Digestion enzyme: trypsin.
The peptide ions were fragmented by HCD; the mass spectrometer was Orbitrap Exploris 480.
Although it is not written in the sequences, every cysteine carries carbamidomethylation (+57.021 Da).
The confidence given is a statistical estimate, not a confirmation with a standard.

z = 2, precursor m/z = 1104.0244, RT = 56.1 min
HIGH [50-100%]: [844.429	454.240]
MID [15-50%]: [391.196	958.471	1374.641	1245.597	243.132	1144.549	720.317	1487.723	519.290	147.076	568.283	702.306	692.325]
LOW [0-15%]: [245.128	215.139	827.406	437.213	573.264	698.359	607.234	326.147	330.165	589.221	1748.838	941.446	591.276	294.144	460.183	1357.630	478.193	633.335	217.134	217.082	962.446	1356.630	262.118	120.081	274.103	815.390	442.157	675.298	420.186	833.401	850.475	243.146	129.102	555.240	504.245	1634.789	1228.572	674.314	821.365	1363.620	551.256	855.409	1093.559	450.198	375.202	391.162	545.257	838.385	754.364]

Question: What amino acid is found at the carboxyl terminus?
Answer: Glutamine (Q).

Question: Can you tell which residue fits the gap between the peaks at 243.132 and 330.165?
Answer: Gap of 87.033 observed, consistent with residue mass 87.032 for serine (S).

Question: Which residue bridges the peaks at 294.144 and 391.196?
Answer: For a gap of 97.052, the match is proline (P), with residue mass 97.053.

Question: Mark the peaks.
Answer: 147.08 = y1, 294.14 = y2, 391.20 = y3, 519.29 = y4, 633.34 = y5, 844.43 = y7, 958.47 = y8, 1144.55 = y9, 1245.60 = y10, 1374.64 = y11, 1487.72 = y12, 1634.79 = y13, 1748.84 = y15, 243.13 = b2, 330.17 = b3, 720.32 = b7, 833.40 = b8, 962.45 = b9, 1363.62 = b12, 827.41 = y7-NH3, 941.45 = y8-NH3, 1228.57 = y10-NH3, 1356.63 = y11-H2O, 555.24 = b6-H2O, 702.31 = b7-H2O, 815.39 = b8-H2O, 215.14 = a2, 692.33 = a7, 217.08 = int(ES), 217.13 = int(PF-CO), 243.15 = int(NK), 245.13 = int(PF), 262.12 = int(GGF), 274.10 = int(SEG), 326.15 = int(NPN), 375.20 = int(GGFI), 391.16 = int(EGGF), 454.24 = int(PNNK), 698.36 = int(PNNKPF), 120.08 = imm F, 1357.63 = y11-H2O 13C

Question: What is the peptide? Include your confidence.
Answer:
1) IESEGGFIETWNPNNKPFQ	0.99

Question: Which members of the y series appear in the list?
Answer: y1, y2, y3, y4, y5, y7, y8, y9, y10, y11, y12, y13 and y15.

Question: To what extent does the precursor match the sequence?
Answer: theoretical_mz=1104.0238; error=+0.5 ppm.

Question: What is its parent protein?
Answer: Glycinin G2 (GY2, P04405, Glycine max), residues 42 to 60; the same sequence is also encoded elsewhere (other genes: 1).